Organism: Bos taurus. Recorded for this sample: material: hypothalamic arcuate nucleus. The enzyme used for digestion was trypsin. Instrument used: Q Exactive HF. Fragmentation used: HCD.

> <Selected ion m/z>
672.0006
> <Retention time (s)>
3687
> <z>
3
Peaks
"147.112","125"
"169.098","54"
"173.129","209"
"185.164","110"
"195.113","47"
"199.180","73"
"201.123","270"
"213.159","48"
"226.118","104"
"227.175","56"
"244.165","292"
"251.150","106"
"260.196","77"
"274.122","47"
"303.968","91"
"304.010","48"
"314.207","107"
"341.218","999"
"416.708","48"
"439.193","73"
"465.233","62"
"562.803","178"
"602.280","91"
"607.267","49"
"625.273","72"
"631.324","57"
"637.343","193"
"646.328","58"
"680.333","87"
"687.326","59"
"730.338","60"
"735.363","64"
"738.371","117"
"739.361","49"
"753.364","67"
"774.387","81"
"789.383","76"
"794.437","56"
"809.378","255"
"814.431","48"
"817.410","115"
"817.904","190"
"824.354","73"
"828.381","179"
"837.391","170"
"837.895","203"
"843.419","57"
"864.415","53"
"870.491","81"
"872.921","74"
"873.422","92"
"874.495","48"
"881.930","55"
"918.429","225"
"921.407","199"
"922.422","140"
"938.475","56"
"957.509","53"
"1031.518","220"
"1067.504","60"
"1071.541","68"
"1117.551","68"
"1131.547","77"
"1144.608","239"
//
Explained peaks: 147.112 -> y1; 244.165 -> y2; 341.218 -> y3; 416.708 -> b7-H2O^2; 439.193 -> b4; 465.233 -> b8-H2O^2; 607.267 -> b5-H2O; 625.273 -> b5; 631.324 -> y11^2; 730.338 -> b12^2; 735.363 -> b6-H2O; 753.364 -> b6; 828.381 -> b14-H2O^2; 837.391 -> b14^2; 837.895 -> b14^2 M+1; 1067.504 -> y9
Assignment: ETAHWKPPPWNDVDPPK, 99%
Molecular formula: C94H132N24O26
Precursor error: +2.7 ppm
Cleavages seen: 8 of 16
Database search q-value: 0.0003
Source protein: NADH dehydrogenase [ubiquinone] iron-sulfur protein 2, mitochondrial (NDUFS2, P17694)
Position in protein: 57-73
Observed mass: 2012.980 Da
Looks chimeric with: TVIIEQSWGSPK (2+, m/z 672.86): 201.123 -> b2; 314.207 -> b3; 789.383 -> y7; 918.429 -> y8; 957.509 -> b8; 1031.518 -> y9